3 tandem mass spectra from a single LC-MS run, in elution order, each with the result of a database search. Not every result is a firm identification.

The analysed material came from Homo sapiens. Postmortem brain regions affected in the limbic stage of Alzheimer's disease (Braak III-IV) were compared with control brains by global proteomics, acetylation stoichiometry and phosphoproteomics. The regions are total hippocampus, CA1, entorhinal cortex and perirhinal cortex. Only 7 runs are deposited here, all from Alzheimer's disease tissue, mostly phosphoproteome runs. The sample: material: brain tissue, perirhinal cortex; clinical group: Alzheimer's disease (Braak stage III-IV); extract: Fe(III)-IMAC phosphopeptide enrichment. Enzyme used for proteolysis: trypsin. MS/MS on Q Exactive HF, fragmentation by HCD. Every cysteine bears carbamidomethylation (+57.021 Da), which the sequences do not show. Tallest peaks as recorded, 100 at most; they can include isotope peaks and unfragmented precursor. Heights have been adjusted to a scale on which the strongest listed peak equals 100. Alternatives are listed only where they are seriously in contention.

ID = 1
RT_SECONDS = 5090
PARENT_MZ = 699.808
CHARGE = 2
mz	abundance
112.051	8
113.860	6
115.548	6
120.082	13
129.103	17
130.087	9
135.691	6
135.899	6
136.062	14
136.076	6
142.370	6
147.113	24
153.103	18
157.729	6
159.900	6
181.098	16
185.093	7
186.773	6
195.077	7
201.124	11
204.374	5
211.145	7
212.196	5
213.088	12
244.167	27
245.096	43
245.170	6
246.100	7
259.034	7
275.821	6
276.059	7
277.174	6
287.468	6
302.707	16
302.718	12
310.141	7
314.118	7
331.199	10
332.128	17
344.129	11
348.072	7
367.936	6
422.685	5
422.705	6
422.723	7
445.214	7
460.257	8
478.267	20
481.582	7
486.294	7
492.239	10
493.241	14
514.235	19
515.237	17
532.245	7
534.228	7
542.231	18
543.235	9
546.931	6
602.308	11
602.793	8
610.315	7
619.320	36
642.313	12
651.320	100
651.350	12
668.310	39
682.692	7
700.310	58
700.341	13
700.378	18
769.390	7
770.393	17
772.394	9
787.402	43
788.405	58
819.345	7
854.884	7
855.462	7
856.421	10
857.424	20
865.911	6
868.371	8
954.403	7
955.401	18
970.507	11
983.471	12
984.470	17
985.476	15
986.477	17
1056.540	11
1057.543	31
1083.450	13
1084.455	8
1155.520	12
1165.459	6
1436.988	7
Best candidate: unidentified

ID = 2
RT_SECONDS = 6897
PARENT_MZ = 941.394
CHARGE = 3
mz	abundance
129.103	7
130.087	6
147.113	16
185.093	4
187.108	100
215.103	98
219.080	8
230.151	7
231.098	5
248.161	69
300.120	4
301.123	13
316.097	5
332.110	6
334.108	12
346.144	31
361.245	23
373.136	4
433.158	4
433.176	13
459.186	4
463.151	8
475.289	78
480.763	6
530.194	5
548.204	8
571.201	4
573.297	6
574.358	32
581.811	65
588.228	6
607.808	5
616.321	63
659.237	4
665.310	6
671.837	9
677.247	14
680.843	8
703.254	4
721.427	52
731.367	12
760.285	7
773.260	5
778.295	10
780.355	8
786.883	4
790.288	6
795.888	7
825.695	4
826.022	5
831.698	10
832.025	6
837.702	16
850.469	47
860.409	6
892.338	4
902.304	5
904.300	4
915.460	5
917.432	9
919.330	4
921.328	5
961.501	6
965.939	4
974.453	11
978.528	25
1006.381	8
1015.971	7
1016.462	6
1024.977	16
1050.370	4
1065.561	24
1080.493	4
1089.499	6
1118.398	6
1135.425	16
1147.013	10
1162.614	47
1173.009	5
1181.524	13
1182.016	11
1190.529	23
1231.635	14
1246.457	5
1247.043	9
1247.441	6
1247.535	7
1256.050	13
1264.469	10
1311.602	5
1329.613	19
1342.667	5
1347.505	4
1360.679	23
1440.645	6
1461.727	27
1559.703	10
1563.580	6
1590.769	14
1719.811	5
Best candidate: T(+79.97)M(+15.99)NLSWDCQENTTFSKCFLTDK (25%); alternatively T(+79.97)M(+15.99)NLSWDCQETNTFSKCFLTDK (5%); alternatively TM(+15.99)NLS(+79.97)WDCQENTTFSKCFLTDK (5%)
Annotated peaks, taking the likeliest candidate: 147.113: y1, 573.297: y9++, 1461.727: y12, 731.367: y12++, 1590.769: y13, 795.888: y13++, 129.103: y1-H2O, 130.087: y1-NH3, 786.883: y13-H2O++, 1006.381: b8-H3PO4, 1181.524: b19-H3PO4++, 1182.016: b19-H3PO4++ iso1

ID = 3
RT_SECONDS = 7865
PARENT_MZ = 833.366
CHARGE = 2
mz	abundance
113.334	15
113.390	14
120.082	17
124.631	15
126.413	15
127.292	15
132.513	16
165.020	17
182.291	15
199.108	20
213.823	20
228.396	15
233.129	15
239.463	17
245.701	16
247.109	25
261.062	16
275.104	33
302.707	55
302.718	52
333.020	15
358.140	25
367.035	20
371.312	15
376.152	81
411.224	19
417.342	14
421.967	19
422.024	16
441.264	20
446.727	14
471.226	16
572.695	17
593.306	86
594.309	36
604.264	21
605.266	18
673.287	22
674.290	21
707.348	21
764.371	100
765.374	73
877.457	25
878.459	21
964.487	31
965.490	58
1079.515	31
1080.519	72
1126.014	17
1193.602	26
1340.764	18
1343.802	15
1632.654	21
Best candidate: (+42.01)-S(+79.97)YTLDSLGNPSAYR (55%); alternatively (+42.01)-SYT(+79.97)LDSLGNPSAYR (40%)
Annotated peaks, taking the likeliest candidate: 593.306: y5, 707.348: y6, 764.371: y7, 877.457: y8, 964.487: y9, 1079.515: y10, 275.104: b2-H3PO4, 376.152: b3-H3PO4, 604.264: b5-H3PO4, 594.309: y5 iso1, 765.374: y7 iso1, 878.459: y8 iso1